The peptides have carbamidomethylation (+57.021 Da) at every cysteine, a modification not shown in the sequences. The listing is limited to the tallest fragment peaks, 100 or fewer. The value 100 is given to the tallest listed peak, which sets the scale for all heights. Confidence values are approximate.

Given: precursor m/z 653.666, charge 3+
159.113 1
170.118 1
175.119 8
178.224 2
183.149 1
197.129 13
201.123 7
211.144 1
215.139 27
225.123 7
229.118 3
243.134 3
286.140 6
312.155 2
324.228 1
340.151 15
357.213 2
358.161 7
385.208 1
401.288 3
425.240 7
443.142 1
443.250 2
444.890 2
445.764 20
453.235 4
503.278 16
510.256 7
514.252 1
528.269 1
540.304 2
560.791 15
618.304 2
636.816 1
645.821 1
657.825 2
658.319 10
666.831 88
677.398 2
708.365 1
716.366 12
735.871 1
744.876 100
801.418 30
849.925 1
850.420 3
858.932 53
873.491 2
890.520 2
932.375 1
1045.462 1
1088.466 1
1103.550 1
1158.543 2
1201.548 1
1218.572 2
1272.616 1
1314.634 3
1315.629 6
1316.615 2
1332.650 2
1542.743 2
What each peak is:
y1 +R 175.119
y3 +IL 401.288
y5 +FE 677.398
y7 +GR 890.520
y7^2+ 445.764
y8^2+ +N(+0.98) 503.278
y9^2+ +D 560.791
y10^2+ +D 618.304
y11 +P 1332.650
y11^2+ 666.831
y12^2+ +V 716.366
y13^2+ +G 744.876
y14^2+ +I 801.418
y15^2+ +D 858.932
b2 +EI 243.134
b3 +D 358.161
b5 +IG 528.269
y7-17 873.491
y9-17 1103.550
y10-17 1218.572
y11-18 1314.634
y11-17 1315.629
y11-18^2+ 657.825
y11-17^2+ 658.319
y13-18^2+ 735.871
y15-18^2+ 849.925
y15-17^2+ 850.420
b2-18 225.123
b3-18 340.151
b4-18 453.235
b5-18 510.256
a2 215.139
VP internal 197.129
ID-28 internal 201.123
ID internal 229.118
DIG internal 286.140
VPD internal 312.155
DIGV internal 385.208
PDDN(+0.98) internal 443.142
y11-17 M+1 1316.615
Candidates: {"EIDIGVPDDN(+0.98)GRFEILR": 0.99}
Modifications: deamidation on N10; Chemical formula: C85H135N23O30; Neutral mass: 1957.976 Da; Order not fixed by the main ion series: E1-I2, G11-R12, F13-E14

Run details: The sample comes from Plasmodium berghei anka. Experimental condition: strain: ANKA; extract: anti-HA co-immunoprecipitation.